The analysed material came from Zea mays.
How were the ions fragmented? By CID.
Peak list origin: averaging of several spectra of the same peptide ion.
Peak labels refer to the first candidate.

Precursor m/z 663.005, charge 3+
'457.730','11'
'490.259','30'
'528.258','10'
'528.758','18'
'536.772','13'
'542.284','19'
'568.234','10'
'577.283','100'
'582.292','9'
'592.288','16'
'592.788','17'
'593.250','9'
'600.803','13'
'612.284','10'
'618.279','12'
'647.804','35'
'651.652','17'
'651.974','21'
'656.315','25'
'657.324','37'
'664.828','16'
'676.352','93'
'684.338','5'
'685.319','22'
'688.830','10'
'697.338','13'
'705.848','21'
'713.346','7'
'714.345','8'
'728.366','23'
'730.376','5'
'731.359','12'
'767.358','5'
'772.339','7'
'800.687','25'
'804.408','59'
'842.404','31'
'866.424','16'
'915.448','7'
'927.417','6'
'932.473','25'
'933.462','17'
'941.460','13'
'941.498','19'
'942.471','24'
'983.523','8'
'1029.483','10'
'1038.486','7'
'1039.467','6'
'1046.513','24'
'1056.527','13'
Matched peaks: 490.26 y4 | 577.28 y5 | 676.35 y6 | 804.41 y7 | 932.47 y8 | 1046.51 y9 | 542.28 b6 | 728.37 b7 | 842.40 b8 | 941.46 b9 | 528.26 b10 2+ | 592.29 b11 2+ | 656.32 b12 2+ | 705.85 b13 2+ | 915.45 y8-NH3 | 457.73 y8-H2O 2+ | 1029.48 y9-NH3 | 714.35 y12-H2O 2+ | 1038.49 b10-NH3 | 647.80 b12-NH3 2+ | 697.34 b13-NH3 2+ | 657.32 precursor-NH3 3+ | 685.32 int. PTSWNV | 592.79 b11 2+ M+1 | 933.46 y8 M+1
Leading candidate: AGKPTSWNVNQQVSTVDR (high, 99%)
Modified residues: none
Molecular formula: C84H135N27O29
Matched intensity: 68%
Order taken from the database: A1-S6, T15-R18